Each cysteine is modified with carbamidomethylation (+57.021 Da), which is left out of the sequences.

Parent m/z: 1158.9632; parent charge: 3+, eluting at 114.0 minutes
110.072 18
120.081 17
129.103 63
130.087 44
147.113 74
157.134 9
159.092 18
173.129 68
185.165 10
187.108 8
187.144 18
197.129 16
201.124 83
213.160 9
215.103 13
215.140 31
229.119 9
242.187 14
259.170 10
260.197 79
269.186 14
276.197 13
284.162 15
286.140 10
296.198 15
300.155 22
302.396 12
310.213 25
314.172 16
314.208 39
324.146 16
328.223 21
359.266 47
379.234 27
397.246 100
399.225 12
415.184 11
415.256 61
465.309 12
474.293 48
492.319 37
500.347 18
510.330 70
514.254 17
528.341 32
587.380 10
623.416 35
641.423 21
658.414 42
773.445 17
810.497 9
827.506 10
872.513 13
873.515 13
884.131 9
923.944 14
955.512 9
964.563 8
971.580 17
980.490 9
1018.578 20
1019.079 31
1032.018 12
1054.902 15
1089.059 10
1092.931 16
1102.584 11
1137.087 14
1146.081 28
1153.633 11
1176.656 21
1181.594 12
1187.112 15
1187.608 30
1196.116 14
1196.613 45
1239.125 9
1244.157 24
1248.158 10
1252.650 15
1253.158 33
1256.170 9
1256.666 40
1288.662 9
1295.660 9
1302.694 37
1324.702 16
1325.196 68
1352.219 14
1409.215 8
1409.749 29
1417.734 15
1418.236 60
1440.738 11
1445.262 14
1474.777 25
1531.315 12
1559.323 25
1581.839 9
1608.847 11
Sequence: SLLTLLWHCSLDALREFFSTIVVDAIDVLK
Match probability: 0.99
Alternatives: none close
Modified residues: only the fixed ones
Calculated monoisotopic mass: 3473.8632 Da
Precursor error: +1.3 ppm
Explained intensity: 65%
Backbone bonds with an ion: 19 of 29
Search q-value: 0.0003
Protein: DNA-dependent protein kinase catalytic subunit (PRKDC, P78527)
Location: 1823-1852
Residues the ladder does not order: S1-L2, C9-L11, A13-T20
Fragment ions: 397.246 -> b_4-H2O, 201.124 -> b_2, 260.197 -> y_2, 147.113 -> y_1, 510.330 -> b_5-H2O, 173.129 -> a_2, 129.103 -> y_1-H2O, 415.256 -> b_4, 474.293 -> y_4, 359.266 -> y_3, 130.087 -> y_1-NH3, 658.414 -> y_6, 314.208 -> b_3, 623.416 -> b_6-H2O, 1253.158 -> b_21²⁺+i, 528.341 -> b_5, 1019.079 -> y_18²⁺+i, 215.140 -> int. LT, 1187.608 -> b_20-NH3²⁺, 310.213 -> int. LLT-H2O, 300.155 -> int. LDA, 328.223 -> int. LLT, 641.423 -> b_6, 1018.578 -> y_18²⁺, 187.144 -> int. LT-CO, 110.072 -> H immonium, 500.347 -> a_5, 159.092 -> W immonium, 773.445 -> y_7, 971.580 -> y_9, 120.081 -> F immonium, 197.129 -> int. LT-H2O, 324.146 -> int. WH, 314.172 -> int. VVD, 1324.702 -> b_11, 1252.650 -> b_21²⁺, 296.198 -> b_3-H2O, 1187.112 -> b_20-H2O²⁺, 1417.734 -> y_24²⁺, 1196.116 -> b_20²⁺, 242.187 -> y_2-H2O, 1137.087 -> b_19-NH3²⁺, 873.515 -> y_8+i, 872.513 -> y_8, 215.103 -> int. VD, 399.225 -> int. VDAI, 415.184 -> int. DAID, 827.506 -> b_7, 185.165 -> int. IV-CO, 587.380 -> y_5, 286.140 -> int. VDA, 1256.170 -> y_22²⁺, 229.119 -> int. LD, 213.160 -> int. IV, 187.108 -> int. VD-CO, 964.563 -> b_8

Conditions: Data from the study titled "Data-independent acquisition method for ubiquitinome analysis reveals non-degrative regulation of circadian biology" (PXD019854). Sample source (organism): Homo sapiens. Sample conditions: strain: U2OS; material: cells; treatment: MG132 (proteasome inhibitor); dose: 10 µM; time: 4 h; medium: DMEM with 10% fetal bovine serum; extract: diGly (K-ε-GG) antibody enrichment; fraction: pool P2. Digest: trypsin. Instrument: Q Exactive; fragmentation: HCD.